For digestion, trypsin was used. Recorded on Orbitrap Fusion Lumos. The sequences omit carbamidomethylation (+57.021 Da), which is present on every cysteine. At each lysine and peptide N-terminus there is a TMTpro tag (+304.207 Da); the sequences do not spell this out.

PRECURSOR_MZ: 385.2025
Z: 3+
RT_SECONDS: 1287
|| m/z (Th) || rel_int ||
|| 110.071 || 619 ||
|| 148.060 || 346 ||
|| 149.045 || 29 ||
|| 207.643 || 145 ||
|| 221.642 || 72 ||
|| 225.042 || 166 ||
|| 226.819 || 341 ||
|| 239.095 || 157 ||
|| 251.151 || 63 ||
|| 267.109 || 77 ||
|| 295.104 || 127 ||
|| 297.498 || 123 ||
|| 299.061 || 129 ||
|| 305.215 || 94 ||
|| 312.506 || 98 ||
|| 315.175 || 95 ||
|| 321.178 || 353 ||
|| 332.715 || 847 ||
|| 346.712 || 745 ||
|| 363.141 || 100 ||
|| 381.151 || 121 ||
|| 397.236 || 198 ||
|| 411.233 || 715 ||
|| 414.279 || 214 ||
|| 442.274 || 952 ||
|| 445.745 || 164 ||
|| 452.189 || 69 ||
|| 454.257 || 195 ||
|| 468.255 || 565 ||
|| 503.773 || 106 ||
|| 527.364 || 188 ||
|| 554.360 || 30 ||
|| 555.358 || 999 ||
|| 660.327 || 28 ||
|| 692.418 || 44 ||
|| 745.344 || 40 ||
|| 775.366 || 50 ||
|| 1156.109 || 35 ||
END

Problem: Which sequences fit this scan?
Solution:
1. HIHENAE (confident)

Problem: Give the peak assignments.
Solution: 555.358 [b2], 442.274 [b1], 346.712 [b3^2], 411.233 [b4^2], 110.071 [Imm-H], 468.255 [b5^2], 148.060 [y1], 414.279 [a1], 527.364 [a2], 381.151 [internal HEN], 503.773 [b6^2], 363.141 [internal HEN-H2O], 305.215 [cleaved tag], 267.109 [internal HE], 221.642 [b1^2], 452.189 [internal HENA], 251.151 [internal IH], 692.418 [b3]

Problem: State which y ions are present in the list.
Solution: y1.

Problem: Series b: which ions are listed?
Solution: b1, b2, b3, b4, b5 and b6.

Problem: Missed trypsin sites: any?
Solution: None were missed.

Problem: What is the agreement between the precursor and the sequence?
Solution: The calculated m/z comes out at 385.2022, for an error of +0.7 ppm.